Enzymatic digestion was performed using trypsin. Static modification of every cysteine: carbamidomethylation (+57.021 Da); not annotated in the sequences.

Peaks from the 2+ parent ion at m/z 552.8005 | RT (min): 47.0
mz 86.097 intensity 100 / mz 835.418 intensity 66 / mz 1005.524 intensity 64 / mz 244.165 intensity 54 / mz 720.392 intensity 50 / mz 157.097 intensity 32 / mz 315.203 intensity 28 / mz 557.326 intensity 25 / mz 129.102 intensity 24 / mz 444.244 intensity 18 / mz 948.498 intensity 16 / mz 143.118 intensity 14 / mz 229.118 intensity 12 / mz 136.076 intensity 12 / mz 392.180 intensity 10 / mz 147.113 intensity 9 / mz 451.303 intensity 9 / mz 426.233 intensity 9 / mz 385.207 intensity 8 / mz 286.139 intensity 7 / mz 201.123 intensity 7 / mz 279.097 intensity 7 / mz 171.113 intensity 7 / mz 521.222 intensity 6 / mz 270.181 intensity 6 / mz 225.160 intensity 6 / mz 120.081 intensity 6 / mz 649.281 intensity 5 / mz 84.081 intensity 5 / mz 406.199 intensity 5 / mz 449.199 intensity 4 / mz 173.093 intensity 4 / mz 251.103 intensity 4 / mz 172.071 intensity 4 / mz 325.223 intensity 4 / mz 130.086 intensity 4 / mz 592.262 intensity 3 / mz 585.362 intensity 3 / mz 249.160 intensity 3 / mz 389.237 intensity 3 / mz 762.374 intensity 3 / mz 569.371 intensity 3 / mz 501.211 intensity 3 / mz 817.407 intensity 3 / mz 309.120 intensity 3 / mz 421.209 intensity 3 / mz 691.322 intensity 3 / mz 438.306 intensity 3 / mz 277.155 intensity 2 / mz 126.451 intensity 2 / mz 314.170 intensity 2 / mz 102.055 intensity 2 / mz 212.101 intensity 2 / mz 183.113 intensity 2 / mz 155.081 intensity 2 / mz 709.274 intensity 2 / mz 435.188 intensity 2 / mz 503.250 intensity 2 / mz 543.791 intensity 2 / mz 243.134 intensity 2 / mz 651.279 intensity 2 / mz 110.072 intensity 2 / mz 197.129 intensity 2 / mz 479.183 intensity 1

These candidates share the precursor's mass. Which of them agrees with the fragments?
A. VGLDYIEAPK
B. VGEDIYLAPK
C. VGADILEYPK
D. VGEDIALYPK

It's A: VGLDYIEAPK. Matched b and y fragment ions: 12 for A, 7 for B, 5 for C and 6 for D.

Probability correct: 0.99
Fragment matches:
immonium K-17	84.08
immonium L/I	86.10
immonium E	102.06
a2	129.10
y1-17	130.09
immonium Y	136.08
internal GL-28	143.12
y1	147.11
b2	157.10
internal GL	171.11
internal LD-28	201.12
internal LD	229.12
internal IE	243.13
y2	244.17
internal YI-28	249.16
internal DY-28	251.10
b3	270.18
internal YI	277.16
internal DY	279.10
internal GLD	286.14
internal IEA	314.17
y3	315.20
b4	385.21
internal LDY	392.18
internal YIE	406.20
y4-18	426.23
y4	444.24
internal GLDY	449.20
internal DYIE	521.22
prec-18(2+)	543.79
y5	557.33
y6	720.39
y7-18	817.41
y7	835.42
y8	948.50
y9	1005.52